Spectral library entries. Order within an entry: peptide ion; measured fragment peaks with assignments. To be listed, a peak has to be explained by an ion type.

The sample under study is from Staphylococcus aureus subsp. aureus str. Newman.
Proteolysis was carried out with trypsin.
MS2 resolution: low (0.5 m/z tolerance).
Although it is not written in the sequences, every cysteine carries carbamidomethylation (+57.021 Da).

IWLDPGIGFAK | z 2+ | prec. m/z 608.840
1104.90 ... 3 <y(10) isotope>
1103.72 ... 4 <y(10)>
918.60 ... 48 <y(9) isotope>
917.59 ... 100 <y(9)>
805.54 ... 14 <y(8) isotope>
804.53 ... 39 <y(8)>
795.61 ... 3 <b(7)>
690.48 ... 17 <y(7) isotope>
689.45 ... 46 <y(7)>
552.30 ... 9 <y(10)^2>
529.30 ... 4 <b(4) isotope>
528.29 ... 26 <b(4)>
422.37 ... 3 <y(4)>
413.24 ... 5 <b(3)>
300.15 ... 41 <b(2)>
272.17 ... 10 <a(2)>
Posterior probability: 0.99